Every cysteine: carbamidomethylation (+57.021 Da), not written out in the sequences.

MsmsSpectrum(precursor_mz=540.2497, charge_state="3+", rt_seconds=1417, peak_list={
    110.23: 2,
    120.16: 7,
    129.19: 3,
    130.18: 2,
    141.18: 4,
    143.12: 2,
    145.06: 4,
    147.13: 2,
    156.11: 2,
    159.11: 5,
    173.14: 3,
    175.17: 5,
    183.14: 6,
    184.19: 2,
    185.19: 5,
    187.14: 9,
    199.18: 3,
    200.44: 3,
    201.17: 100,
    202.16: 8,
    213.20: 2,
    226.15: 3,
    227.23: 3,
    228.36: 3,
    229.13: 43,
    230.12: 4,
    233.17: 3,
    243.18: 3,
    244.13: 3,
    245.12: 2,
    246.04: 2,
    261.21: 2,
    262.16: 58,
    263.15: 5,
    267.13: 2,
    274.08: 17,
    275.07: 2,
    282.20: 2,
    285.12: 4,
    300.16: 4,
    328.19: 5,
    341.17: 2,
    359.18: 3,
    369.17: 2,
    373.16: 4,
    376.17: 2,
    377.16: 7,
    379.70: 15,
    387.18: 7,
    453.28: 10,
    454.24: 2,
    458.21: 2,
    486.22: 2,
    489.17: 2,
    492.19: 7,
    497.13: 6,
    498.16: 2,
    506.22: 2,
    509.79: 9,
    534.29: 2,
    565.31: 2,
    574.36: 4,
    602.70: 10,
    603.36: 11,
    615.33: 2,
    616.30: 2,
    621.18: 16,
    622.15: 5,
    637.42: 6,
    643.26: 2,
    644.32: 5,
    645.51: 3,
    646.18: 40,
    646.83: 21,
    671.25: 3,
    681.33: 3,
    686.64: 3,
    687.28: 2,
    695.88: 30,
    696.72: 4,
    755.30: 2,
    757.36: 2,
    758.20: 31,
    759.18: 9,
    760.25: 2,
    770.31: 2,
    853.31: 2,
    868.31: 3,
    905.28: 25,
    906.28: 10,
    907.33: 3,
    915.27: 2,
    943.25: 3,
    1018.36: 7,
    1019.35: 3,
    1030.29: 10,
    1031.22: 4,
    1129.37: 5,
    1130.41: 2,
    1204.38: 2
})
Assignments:
mz,ion
120.16,Imm-F
175.17,y1+
201.17,a2+
229.13,b2+
262.16,y2+
300.16,a3+
328.19,b3+
359.18,y3-H2O+
377.16,y3+
379.70,y6++
453.28,y7++
492.19,y4+
509.79,y8++
574.36,y9++
602.70,y10++
621.18,y5+
622.15,y5+ M+1
646.18,y11++
695.88,y12++
758.20,y6+
759.18,y6+ M+1
905.28,y7+
906.28,y7+ M+1
1018.36,y8+
1019.35,y8+ M+1
1204.38,y10+
First choice: DLVSGELFHEDDSR
Match probability: 0.99
Formula: C68H103N19O27
Theoretical neutral mass: 1617.7271 Da
Matched intensity: 63%
Backbone bonds with an ion: 12 of 13
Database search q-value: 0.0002
Organism: Drosophila melanogaster
Stretches of unproven order: D1-L2

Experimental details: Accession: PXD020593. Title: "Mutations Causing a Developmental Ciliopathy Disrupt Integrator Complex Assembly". Species in the dataset: Drosophila melanogaster and Homo sapiens. enzyme=trypsin. The spectra were recorded on Orbitrap Fusion. MS2 resolution: low (0.5 m/z tolerance).